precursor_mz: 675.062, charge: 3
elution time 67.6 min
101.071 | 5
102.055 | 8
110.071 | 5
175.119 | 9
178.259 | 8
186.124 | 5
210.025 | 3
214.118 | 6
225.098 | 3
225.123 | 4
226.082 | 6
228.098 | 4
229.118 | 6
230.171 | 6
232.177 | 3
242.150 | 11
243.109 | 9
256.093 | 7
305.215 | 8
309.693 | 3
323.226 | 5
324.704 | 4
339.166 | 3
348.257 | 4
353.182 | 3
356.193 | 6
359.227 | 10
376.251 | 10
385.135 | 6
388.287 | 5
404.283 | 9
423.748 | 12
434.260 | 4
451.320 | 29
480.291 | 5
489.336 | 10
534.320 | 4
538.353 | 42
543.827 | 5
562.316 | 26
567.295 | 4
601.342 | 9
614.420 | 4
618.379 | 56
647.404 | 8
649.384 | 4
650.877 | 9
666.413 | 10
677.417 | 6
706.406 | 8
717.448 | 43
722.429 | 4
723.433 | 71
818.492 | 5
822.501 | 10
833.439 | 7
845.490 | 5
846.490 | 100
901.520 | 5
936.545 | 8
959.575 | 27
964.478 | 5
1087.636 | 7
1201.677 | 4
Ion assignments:
451.320 y1 +K[TMTpro]
538.353 y2 +S
666.413 y3 +Q
723.433 y4 +G
822.501 y5 +V
936.545 y6 +N
376.251 b1 +[TMTpro]-A
489.336 b2 +L
618.379 b3 +E
717.448 b4 +V
846.490 b5 +E
959.575 b6 +L
1087.636 b7 +Q
1201.677 b8 +N
649.384 y3-17
324.704 y3-18(2+)
706.406 y4-17
348.257 a1
818.492 a5
186.124 internal NV-28
214.118 internal NV
229.118 internal EV
242.150 internal LQ
243.109 internal QN
356.193 internal LQN
101.071 imm Q
102.055 imm E
305.215 whole tag
Sequence: [TMTpro]-ALEVELQNVGQSK[TMTpro]
Confidence: very strong, 99%
PTMs: a TMTpro tag on the N-terminus and a TMTpro tag on K13; Formula: C76[13C]14H153N19[15N]4O28; Monoisotopic mass: 2022.1607 Da; Explained intensity: 70%; Bond coverage: 12 of 12; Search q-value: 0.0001; Protein match: Golgin subfamily A member 3 (Golga3, P55937); Protein positions: 1042-1054; Protein's organism: Mus musculus

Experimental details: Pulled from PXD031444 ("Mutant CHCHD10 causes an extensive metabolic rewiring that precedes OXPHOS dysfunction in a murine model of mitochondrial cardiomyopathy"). This sample is of Mus musculus origin. Recorded for this sample: material: heart. Digested with trypsin. Spectra were recorded on Orbitrap Fusion Lumos using HCD fragmentation.